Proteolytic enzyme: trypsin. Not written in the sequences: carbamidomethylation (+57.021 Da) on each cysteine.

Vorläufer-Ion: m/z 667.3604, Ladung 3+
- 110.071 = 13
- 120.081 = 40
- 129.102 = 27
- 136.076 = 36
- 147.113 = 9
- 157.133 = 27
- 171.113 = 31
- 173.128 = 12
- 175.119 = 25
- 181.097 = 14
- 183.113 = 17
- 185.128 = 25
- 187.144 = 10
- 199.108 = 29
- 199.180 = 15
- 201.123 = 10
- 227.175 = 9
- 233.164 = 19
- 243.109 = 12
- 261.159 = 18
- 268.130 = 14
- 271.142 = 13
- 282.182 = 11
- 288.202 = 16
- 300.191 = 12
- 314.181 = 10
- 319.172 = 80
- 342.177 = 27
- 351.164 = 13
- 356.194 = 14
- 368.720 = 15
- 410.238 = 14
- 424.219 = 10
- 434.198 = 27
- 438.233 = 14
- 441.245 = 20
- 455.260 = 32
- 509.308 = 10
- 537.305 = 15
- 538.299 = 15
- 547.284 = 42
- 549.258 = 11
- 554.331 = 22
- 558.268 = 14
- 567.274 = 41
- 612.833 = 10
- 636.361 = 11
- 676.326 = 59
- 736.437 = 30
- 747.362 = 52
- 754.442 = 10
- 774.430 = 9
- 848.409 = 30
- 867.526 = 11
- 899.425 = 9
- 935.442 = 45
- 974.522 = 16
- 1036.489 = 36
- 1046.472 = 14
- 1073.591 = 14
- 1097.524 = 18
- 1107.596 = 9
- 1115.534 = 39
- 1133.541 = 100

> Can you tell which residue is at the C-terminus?
Arginine, symbol R.

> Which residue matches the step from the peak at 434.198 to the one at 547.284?
The interval measures 113.086 and matches leucine or isoleucine (L/I), residue mass 113.084.

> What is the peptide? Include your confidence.
IAGNVVVTLPTSTAELDGSR
Estimated probability: 0.99

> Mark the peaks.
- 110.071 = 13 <none>
- 120.081 = 40 <none>
- 129.102 = 27 <none>
- 136.076 = 36 <none>
- 147.113 = 9 <none>
- 157.133 = 27 <a2>
- 171.113 = 31 <int. PT-CO>
- 173.128 = 12 <int. VT-CO>
- 175.119 = 25 <y1>
- 181.097 = 14 <int. PT-H2O>
- 183.113 = 17 <int. VT-H2O>
- 185.128 = 25 <b2>
- 187.144 = 10 <none>
- 199.108 = 29 <int. PT>
- 199.180 = 15 <none>
- 201.123 = 10 <int. VT>
- 227.175 = 9 <none>
- 233.164 = 19 <none>
- 243.109 = 12 <int. AGN>
- 261.159 = 18 <none>
- 268.130 = 14 <none>
- 271.142 = 13 <int. GNV>
- 282.182 = 11 <int. VVT-H2O>
- 288.202 = 16 <none>
- 300.191 = 12 <int. VVT>
- 314.181 = 10 <none>
- 319.172 = 80 <y3>
- 342.177 = 27 <int. AGNV>
- 351.164 = 13 <none>
- 356.194 = 14 <b4>
- 368.720 = 15 <none>
- 410.238 = 14 <none>
- 424.219 = 10 <none>
- 434.198 = 27 <y4>
- 438.233 = 14 <b5-NH3>
- 441.245 = 20 <none>
- 455.260 = 32 <b5>
- 509.308 = 10 <none>
- 537.305 = 15 <b6-NH3>
- 538.299 = 15 <none>
- 547.284 = 42 <y5>
- 549.258 = 11 <none>
- 554.331 = 22 <b6>
- 558.268 = 14 <y11-H2O 2+>
- 567.274 = 41 <y11 2+>
- 612.833 = 10 <none>
- 636.361 = 11 <none>
- 676.326 = 59 <y6>
- 736.437 = 30 <b8-H2O>
- 747.362 = 52 <y7>
- 754.442 = 10 <b8>
- 774.430 = 9 <none>
- 848.409 = 30 <y8>
- 867.526 = 11 <b9>
- 899.425 = 9 <none>
- 935.442 = 45 <y9>
- 974.522 = 16 <none>
- 1036.489 = 36 <y10>
- 1046.472 = 14 <none>
- 1073.591 = 14 <none>
- 1097.524 = 18 <none>
- 1107.596 = 9 <none>
- 1115.534 = 39 <y11-H2O>
- 1133.541 = 100 <y11>

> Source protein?
Dyslexia-associated protein KIAA0319-like protein (Kiaa0319l, Q8K135), residues 696 to 715; the same sequence is also encoded elsewhere (other genes: 1).

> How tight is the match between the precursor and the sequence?
Against the calculated m/z of 667.3601, the error is +0.4 ppm.

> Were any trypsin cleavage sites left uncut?
It has none.